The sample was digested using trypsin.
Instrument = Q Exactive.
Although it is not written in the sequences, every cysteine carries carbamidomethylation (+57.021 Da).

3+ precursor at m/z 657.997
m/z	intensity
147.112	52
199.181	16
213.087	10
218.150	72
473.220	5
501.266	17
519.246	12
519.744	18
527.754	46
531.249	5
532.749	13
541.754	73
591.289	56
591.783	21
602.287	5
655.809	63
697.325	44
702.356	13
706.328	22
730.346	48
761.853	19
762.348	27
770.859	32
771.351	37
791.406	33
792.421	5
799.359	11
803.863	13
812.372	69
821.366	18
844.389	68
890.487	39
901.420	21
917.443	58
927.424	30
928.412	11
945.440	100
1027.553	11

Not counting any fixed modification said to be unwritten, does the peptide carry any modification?
No, none to report.

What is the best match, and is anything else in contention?
RESTGAGANTHVETETLAK (prob. 0.99)

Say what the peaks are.
| m/z | ion |
|---|---|
| 147.112 | y1 |
| 218.150 | y2 |
| 791.406 | y7 |
| 890.487 | y8 |
| 1027.553 | y9 |
| 531.249 | b5 |
| 602.287 | b6 |
| 730.346 | b8 |
| 844.389 | b9 |
| 945.440 | b10 |
| 473.220 | b10++ |
| 541.754 | b11++ |
| 591.289 | b12++ |
| 655.809 | b13++ |
| 706.328 | b14++ |
| 770.859 | b15++ |
| 821.366 | b16++ |
| 927.424 | b10-H2O |
| 928.412 | b10-NH3 |
| 532.749 | b11-H2O++ |
| 697.325 | b14-H2O++ |
| 761.853 | b15-H2O++ |
| 762.348 | b15-NH3++ |
| 812.372 | b16-H2O++ |
| 702.356 | a8 |
| 917.443 | a10 |

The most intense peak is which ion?
m/z 945.440 is assigned as b10, that is, the first 10 residues (RESTGAGANT), charge 1+.

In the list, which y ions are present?
y1, y2, y7, y8 and y9.

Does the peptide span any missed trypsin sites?
The sequence shows 1: after R1.